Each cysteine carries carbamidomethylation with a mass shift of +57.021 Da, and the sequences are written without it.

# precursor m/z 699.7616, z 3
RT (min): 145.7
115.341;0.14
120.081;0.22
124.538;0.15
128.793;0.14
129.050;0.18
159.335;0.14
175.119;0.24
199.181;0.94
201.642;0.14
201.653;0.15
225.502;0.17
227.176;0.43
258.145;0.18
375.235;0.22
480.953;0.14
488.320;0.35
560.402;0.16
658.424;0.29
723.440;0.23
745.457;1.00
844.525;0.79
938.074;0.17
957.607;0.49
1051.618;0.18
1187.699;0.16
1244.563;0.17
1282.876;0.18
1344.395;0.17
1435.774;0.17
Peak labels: y1 = 175.119 | y3 = 375.235 | y4 = 488.320 | y6 = 658.424 | y7 = 745.457 | y8 = 844.525 | y9 = 957.607 | b2 = 227.176 | b8-18 = 723.440 | b12-18 = 1051.618 | a2 = 199.181 | int. SVA = 258.145
Top hit: IISSVAVAVAGTAIVSGILLSR
Assignment confidence: 90%
PTMs: none | Chemical formula: C94H169N25O28 | Theoretical neutral mass: 2096.2569 Da | Share of listed intensity explained: 66% | Backbone bonds with an ion: 8 of 21 | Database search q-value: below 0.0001 | Precursor neutral mass: 2096.263 Da | Order taken from the database: S3-A13, G17-I18, L20-S21

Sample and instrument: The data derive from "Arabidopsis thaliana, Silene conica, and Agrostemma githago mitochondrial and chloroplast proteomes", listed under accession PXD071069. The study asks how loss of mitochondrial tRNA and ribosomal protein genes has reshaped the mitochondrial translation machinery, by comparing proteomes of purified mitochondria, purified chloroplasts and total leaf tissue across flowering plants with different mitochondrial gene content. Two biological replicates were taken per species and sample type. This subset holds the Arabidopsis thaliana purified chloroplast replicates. Recorded for this sample: organism: Arabidopsis thaliana; strain: Col-0; material: purified chloroplasts from rosette leaves; time: about 9 weeks after sowing; medium: potting mix, short day (10 h light); extract: PreOmics iST lysis, S-trap tryptic digest. The protein sample was treated with trypsin for digestion. How were the spectra acquired? On Q Exactive HF, using HCD.